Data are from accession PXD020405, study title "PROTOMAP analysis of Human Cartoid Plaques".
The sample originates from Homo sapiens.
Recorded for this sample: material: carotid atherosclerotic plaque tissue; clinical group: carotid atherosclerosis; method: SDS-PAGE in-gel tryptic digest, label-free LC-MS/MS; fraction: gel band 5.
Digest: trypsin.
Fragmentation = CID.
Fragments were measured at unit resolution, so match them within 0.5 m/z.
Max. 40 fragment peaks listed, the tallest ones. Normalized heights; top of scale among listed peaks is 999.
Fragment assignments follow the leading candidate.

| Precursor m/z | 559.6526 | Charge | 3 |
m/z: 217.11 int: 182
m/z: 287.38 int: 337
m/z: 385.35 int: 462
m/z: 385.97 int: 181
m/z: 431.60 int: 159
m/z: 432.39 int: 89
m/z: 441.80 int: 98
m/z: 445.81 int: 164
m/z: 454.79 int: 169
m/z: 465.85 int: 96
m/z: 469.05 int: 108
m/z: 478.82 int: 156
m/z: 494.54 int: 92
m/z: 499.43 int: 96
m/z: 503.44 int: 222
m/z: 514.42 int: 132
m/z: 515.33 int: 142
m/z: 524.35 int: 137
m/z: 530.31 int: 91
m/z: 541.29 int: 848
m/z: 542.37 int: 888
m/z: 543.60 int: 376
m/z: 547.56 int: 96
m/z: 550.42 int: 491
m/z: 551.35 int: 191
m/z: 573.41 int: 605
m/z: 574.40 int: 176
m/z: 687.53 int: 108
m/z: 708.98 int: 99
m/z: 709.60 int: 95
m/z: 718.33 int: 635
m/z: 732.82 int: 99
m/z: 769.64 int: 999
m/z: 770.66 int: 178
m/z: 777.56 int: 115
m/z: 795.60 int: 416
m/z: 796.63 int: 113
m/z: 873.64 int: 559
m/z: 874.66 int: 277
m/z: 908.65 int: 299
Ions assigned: 573.41 = y5, 287.38 = y5^2, 769.64 = y7, 385.35 = y7^2, 441.80 = y8^2, 718.33 = y13^2, 795.60 = b7, 908.65 = b8, 454.79 = b8^2, 503.44 = b9^2, 777.56 = b7-H2O, 494.54 = b9-H2O^2, 574.40 = y5 13C, 770.66 = y7 13C, 796.63 = b7 13C
Peptide call: EIPVLNELPVPMVAR [strong]
Elemental formula: C76H129N19O21S; Matched intensity: 46%; Species: Homo sapiens; Neutral mass: 1675.936 Da; Residues the ladder does not order: E1-I2, P3-E7, P11-R15